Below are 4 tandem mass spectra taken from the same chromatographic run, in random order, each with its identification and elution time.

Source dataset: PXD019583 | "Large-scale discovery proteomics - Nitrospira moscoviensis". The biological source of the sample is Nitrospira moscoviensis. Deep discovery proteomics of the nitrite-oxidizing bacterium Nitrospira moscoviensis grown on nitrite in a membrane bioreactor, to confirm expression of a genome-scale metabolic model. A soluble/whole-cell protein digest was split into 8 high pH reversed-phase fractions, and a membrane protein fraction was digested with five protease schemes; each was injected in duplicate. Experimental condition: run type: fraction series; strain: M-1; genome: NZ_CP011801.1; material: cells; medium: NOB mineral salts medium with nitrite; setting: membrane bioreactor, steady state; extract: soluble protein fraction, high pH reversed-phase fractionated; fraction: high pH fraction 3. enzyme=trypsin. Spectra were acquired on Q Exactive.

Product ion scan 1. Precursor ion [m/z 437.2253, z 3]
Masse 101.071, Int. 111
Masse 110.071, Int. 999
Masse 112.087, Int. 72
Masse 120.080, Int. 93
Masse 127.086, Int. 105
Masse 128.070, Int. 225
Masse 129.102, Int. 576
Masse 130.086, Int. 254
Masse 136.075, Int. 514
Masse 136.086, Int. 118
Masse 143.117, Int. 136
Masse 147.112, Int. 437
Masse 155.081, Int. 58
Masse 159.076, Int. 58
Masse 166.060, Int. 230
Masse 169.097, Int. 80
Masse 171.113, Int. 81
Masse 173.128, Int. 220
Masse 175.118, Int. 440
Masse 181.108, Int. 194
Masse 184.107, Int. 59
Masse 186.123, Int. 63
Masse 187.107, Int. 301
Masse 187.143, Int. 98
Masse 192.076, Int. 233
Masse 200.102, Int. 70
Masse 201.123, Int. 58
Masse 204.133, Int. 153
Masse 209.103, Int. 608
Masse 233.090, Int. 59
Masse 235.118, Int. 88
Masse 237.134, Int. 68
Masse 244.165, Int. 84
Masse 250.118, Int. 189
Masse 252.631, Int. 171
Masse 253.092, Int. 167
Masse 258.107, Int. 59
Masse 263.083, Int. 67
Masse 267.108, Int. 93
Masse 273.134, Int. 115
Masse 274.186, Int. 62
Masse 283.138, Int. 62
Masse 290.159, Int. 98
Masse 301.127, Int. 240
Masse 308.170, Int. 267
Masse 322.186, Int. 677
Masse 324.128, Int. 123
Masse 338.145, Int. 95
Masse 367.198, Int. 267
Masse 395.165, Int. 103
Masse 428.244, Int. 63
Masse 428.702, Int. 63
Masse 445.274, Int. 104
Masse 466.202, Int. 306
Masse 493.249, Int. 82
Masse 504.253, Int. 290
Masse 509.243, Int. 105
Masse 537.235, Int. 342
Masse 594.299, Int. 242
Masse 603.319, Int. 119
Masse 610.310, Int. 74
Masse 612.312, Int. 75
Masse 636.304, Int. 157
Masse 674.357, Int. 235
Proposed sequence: AHEGAAVAVHYGK (high)
What each peak is:
110.071	imm H
209.103	b2
129.102	y1-H2O
136.075	imm Y
147.112	y1
537.235	b6
466.202	b5
187.107	y2-NH3
504.253	y4
308.170	internal AVH
367.198	y3
130.086	y1-NH3
301.127	internal HY
674.357	y6
181.108	a2
252.631	y4²⁺
636.304	b7
204.133	y2
143.117	internal AV-CO
324.128	internal HEG
603.319	y5
273.134	internal HY-CO
509.243	a6
395.165	b4
338.145	b3
267.108	internal HE
171.113	internal AV
200.102	internal GAA
237.134	internal VH
186.123	y2-H2O
258.107	internal EGA
Eluted at 21.3 min

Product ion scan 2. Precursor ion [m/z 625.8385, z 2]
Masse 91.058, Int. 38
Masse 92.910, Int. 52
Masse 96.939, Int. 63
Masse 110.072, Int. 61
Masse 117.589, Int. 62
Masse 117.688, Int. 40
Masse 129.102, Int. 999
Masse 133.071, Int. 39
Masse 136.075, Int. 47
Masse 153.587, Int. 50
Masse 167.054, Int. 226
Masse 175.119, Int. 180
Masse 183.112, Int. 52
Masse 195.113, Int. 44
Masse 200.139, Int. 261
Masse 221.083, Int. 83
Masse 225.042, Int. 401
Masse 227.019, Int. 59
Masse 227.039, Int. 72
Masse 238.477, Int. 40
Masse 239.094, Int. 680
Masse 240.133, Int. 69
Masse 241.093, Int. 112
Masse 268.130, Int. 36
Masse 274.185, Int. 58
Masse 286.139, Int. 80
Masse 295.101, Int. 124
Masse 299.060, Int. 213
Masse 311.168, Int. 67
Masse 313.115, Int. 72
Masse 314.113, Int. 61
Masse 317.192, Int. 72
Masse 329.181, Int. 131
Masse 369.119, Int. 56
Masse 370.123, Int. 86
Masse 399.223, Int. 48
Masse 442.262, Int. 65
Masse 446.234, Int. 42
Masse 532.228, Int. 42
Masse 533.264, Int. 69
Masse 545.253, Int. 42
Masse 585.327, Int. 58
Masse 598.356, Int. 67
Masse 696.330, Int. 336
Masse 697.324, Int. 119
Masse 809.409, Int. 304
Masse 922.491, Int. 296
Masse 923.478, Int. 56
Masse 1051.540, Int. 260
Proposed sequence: AKQ[Deamidated]LLYSEAAR (high)
What each peak is:
696.330	y6
809.409	y7
922.491	y8
200.139	b2
1051.540	y9
175.119	y1
329.181	b3
317.192	y3
533.264	y5
311.168	b3-H2O
442.262	b4
183.112	b2-NH3
136.075	imm Y
446.234	y4
Eluted at 25.1 min

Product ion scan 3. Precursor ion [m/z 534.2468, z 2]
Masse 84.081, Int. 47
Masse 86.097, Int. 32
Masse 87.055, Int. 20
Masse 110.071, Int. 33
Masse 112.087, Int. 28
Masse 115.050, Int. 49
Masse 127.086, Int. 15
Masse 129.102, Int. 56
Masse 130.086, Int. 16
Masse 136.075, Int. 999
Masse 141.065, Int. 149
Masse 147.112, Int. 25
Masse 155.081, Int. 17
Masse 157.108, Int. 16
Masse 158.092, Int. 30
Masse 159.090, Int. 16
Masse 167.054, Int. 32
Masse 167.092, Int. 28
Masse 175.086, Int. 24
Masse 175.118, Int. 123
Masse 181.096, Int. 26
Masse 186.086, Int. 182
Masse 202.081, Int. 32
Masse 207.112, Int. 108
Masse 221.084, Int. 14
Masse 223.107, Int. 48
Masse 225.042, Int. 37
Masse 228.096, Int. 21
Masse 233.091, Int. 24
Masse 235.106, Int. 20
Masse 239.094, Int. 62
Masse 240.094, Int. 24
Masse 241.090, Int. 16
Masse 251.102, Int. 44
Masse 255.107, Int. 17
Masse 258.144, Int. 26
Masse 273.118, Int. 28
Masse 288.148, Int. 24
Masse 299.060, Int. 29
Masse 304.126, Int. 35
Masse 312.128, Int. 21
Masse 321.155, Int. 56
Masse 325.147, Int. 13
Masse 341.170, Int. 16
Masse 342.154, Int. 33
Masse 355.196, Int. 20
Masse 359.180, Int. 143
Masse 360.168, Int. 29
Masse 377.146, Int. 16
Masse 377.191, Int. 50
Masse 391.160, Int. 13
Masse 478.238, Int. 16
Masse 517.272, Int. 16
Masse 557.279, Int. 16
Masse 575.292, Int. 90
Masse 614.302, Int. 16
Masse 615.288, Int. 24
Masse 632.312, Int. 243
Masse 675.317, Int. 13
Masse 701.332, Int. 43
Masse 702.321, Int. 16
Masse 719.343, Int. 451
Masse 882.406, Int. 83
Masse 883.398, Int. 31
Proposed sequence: GGAYSGPTW[Oxidation]R (fairly high)
What each peak is:
136.075	imm Y
719.343	y6
632.312	y5
186.086	b3
359.180	y2-H2O
175.118	y1
207.112	internal AY-CO
575.292	y4
882.406	y7
377.191	y2
115.050	b2
223.107	internal YS-CO
251.102	internal YS
701.332	y6-H2O
304.126	internal TW[Oxidation]
158.092	a3
360.168	y2-NH3
112.087	imm R-NH3
233.091	internal YS-H2O
615.288	y5-NH3
235.106	internal AY
87.055	a2
155.081	internal GP
557.279	y4-H2O
157.108	y1-H2O
478.238	y3
702.321	y6-NH3
159.090	imm W
614.302	y5-H2O
127.086	internal GP-CO
Eluted at 18.9 min

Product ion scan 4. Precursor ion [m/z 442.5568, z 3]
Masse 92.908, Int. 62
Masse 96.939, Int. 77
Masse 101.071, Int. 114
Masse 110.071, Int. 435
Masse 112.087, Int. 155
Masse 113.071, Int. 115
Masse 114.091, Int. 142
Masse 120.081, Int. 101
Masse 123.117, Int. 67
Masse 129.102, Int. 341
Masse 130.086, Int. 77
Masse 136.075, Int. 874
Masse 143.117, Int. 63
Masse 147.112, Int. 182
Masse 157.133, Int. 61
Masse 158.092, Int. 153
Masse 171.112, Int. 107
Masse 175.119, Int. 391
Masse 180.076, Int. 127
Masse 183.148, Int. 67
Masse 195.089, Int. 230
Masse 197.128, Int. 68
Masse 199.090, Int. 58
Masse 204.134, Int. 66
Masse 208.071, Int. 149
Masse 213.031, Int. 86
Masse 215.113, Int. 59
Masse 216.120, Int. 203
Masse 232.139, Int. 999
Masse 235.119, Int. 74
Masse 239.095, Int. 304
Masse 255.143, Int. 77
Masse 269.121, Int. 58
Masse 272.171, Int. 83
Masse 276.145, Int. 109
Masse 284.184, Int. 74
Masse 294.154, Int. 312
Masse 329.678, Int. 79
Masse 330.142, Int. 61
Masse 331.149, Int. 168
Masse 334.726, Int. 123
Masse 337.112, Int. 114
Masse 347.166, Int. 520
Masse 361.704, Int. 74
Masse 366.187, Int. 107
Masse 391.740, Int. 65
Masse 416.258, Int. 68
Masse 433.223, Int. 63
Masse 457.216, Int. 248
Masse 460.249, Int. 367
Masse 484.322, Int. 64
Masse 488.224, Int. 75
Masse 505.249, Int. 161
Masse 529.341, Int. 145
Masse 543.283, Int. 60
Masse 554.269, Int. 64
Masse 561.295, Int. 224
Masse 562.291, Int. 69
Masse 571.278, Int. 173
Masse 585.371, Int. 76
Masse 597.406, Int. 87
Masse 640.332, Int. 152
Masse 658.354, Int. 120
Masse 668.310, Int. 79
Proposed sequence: NPHGVYPTLN[Deamidated]GR (high)
What each peak is:
232.139	y2
136.075	imm Y
347.166	y3
110.071	imm H
175.119	y1
460.249	y4
294.154	internal HGV
457.216	internal HGVY
561.295	y5
331.149	b3-H2O
505.249	b5
112.087	imm R-NH3
158.092	y1-NH3
640.332	y6-H2O
658.354	y6
329.678	y6²⁺
668.310	b6
488.224	b5-NH3
235.119	internal PH
554.269	internal PHGVY
330.142	y3-NH3
543.283	y5-H2O
215.113	y2-NH3
Eluted at 30.5 min